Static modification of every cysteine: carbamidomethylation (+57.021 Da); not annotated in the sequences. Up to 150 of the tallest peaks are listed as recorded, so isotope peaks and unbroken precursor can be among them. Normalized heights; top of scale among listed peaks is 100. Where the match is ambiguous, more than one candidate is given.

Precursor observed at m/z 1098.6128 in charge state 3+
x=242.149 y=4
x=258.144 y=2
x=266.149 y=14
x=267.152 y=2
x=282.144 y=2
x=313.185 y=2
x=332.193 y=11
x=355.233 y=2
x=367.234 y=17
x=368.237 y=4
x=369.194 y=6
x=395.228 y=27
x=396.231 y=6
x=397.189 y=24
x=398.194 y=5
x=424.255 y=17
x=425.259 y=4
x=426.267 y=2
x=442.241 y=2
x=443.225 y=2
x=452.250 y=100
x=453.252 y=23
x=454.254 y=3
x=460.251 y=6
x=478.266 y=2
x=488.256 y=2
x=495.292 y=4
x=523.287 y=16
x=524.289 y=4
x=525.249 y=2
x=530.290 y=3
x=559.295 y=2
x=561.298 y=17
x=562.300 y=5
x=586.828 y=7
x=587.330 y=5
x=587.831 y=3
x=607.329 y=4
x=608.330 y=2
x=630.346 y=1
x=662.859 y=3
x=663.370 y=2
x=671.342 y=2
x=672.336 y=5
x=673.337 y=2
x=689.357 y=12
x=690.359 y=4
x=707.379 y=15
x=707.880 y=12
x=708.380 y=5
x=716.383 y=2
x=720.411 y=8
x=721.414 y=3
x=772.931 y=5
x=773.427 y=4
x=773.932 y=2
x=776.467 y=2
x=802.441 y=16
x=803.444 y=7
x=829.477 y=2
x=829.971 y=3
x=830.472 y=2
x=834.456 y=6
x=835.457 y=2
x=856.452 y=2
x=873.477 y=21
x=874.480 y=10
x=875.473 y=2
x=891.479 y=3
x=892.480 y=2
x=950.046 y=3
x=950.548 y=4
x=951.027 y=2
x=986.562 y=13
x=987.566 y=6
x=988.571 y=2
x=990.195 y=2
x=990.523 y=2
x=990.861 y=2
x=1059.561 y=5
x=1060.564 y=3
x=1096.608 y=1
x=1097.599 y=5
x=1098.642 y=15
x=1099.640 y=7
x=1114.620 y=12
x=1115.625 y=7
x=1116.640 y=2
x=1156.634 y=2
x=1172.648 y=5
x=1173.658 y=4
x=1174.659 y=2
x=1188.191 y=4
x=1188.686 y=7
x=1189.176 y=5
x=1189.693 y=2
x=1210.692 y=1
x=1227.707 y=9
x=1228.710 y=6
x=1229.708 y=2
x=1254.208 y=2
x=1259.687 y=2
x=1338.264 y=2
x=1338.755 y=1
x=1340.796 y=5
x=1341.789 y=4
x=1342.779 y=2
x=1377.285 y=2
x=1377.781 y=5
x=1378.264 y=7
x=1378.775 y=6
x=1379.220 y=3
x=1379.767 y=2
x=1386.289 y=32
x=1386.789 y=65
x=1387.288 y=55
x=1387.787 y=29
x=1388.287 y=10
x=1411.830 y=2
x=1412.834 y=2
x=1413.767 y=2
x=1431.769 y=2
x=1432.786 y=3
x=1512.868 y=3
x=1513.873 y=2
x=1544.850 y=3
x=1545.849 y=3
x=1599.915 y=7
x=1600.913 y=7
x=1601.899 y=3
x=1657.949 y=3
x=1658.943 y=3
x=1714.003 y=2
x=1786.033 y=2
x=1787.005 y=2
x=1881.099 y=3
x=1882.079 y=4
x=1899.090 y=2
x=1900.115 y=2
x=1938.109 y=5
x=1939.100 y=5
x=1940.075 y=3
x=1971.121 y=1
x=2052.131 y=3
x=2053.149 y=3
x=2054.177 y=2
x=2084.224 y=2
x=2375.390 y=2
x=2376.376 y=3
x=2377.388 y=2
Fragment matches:
int. LQ	242.149
y2-NH3	258.144
int. APP	266.149
int. APP+i	267.152
b3	282.144
int. QLA	313.185
y3	332.193
int. LLQ	355.233
a4	367.234
a4+i	368.237
b4	395.228
b4+i	396.231
int. PPAM	397.189
int. PPAM+i	398.194
a5	424.255
a5+i	425.259
y4-H2O	442.241
y4-NH3	443.225
b5	452.250
b5+i	453.252
b5+2i	454.254
y4	460.251
a6	495.292
b6	523.287
b6+i	524.289
y5	561.298
y5+i	562.300
int. PPAMPL	607.329
int. PPAMPL+i	608.330
y6-H2O	671.342
y6-NH3	672.336
y6-NH3+i	673.337
y6	689.357
y6+i	690.359
y7	802.441
y7+i	803.444
y8-NH3	856.452
y8	873.477
y8+i	874.480
y9	986.562
y9+i	987.566
y9+2i	988.571
y10-H2O	1096.608
y10	1114.620
y10+i	1115.625
y23²⁺	1188.191
y23²⁺+i	1188.686
y11-NH3	1210.692
y11	1227.707
y11+i	1228.710
y11+2i	1229.708
y12	1340.796
y12+i	1341.789
y27-H2O²⁺	1377.285
y27-NH3²⁺	1377.781
y27²⁺	1386.289
y27²⁺+i	1386.789
y27²⁺+2i	1387.288
y27²⁺+3i	1387.787
y13	1411.830
y13+i	1412.834
b15	1413.767
y14	1512.868
y14+i	1513.873
y15	1599.915
y15+i	1600.913
y18	1881.099
y19	1938.109
y19+i	1939.100
y20	2052.131
y20+i	2053.149
y23	2375.390
y23+i	2376.376
y23+2i	2377.388
Rank 1: [-17.0265]-QGLLGAPPAMPLLNGPALSTALLQLALQTQGQK
ID confidence: 99%
Modified residues: cyclisation to pyroglutamate on the N-terminus
Monoisotopic mass: 3292.8217 Da
Error: -1.6 ppm
Taxon: Homo sapiens
Precursor neutral mass: 3292.817 Da
Order taken from the database: Q1-L3, P7-M10, P11-L13, P16-L18, G31-K33

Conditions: The sample analysed here came from Homo sapiens. Proteins were subjected to digestion with trypsin. Precursor fragmentation: HCD.